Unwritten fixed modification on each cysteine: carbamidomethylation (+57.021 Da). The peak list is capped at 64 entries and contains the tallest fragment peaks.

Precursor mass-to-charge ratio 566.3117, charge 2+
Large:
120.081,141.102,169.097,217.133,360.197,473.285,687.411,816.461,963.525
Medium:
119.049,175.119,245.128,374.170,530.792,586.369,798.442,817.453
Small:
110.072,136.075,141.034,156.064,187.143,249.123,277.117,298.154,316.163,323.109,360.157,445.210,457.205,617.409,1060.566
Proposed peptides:
* APFQ[Deamidated]TLLANR (confidence 99%)
PTMs: deamidation on Q4
Theoretical neutral mass: 1130.6084 Da
Explained intensity: 90%
Bond coverage: 8 of 9
Neutral mass: 1130.609 Da
Order not shown by the fragments: A8-N9
Peak annotations:
y1 175.12
y3 360.20
y4 473.29
y5 586.37
y6 687.41
y7 816.46
y8 963.53
y9 1060.57
y9²⁺ 530.79
b2 169.10
b3 316.16
b4 445.21
y7-H2O 798.44
b3-H2O 298.15
a2 141.10
PF-CO internal 217.13
PF internal 245.13
FQ[Deamidated]-CO internal 249.12
FQ[Deamidated] internal 277.12
PFQ[Deamidated] internal 374.17
F immonium 120.08

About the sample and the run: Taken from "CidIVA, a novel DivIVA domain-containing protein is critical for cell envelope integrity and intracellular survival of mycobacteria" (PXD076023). The sample: organism: Mycobacterium smegmatis; material: cell lysate immunoprecipitate; treatment: anti-FLAG pull-down; time: 12 h growth. Cleaved with trypsin. Measured on orbitrap (HCD).